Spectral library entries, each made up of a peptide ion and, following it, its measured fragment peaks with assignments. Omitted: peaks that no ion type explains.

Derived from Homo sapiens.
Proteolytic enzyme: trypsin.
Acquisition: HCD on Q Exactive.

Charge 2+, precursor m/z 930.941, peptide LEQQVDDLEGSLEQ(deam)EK
101.071	38	imm Q
129.102	9	y1-H2O
130.086	5	y1-NH3
147.113	12	y1
215.139	34	a2
240.098	38	int. EQ-H2O
243.134	45	b2
257.124	41	int. QQ
258.108	10	int. EQ
258.145	10	y2-H2O
276.155	16	y2
330.130	7	int. VDD
356.193	8	int. QQV
368.156	16	int. EQQ-H2O
371.192	37	b3
386.167	9	int. EQQ
387.188	19	y3-H2O
405.198	17	y3
482.222	5	b4-NH3
499.251	28	b4
516.230	12	y4-H2O
534.240	25	y4
570.324	5	a5
580.308	4	b5-H2O
598.319	14	b5
647.324	20	y5
734.356	16	y6
773.367	5	y7-H2O
791.377	76	y7
800.869	32	y14-H2O²⁺
810.363	5	b7-H2O
828.372	5	b7
902.410	11	y8-H2O
920.419	50	y8
1033.504	37	y9
1148.530	33	y10
1245.547	8	y11-H2O
1263.557	100	y11
1344.615	5	y12-H2O
1362.626	57	y12
1472.673	6	y13-H2O
1473.662	18	y13-NH3
1490.687	18	y13
1601.717	8	y14-NH3
Probability: 0.99

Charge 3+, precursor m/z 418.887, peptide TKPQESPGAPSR
102.055	11	imm E
112.087	3	imm R-NH3
127.087	23	int. PG-CO
155.081	23	int. PG
157.097	5	int. SP-CO
158.092	5	y1-NH3
175.119	35	y1
180.105	30	y3²⁺
185.092	3	int. SP
198.124	10	int. PQ-CO
212.139	6	b2-H2O
226.118	51	int. PQ
230.150	16	b2
245.124	6	y2-NH3
262.151	13	y2
327.165	3	b6-H2O²⁺
336.171	5	b6²⁺
342.177	19	y3-NH3
355.161	31	int. PQE
359.203	92	y3
430.240	22	y4
442.192	24	int. PQES
455.261	3	b4
487.261	100	y5
504.742	6	y10-NH3²⁺
596.265	5	int. PQESPG
653.325	6	b6-H2O
671.340	22	b6
800.389	12	y8
825.410	18	b8
Probability: 0.95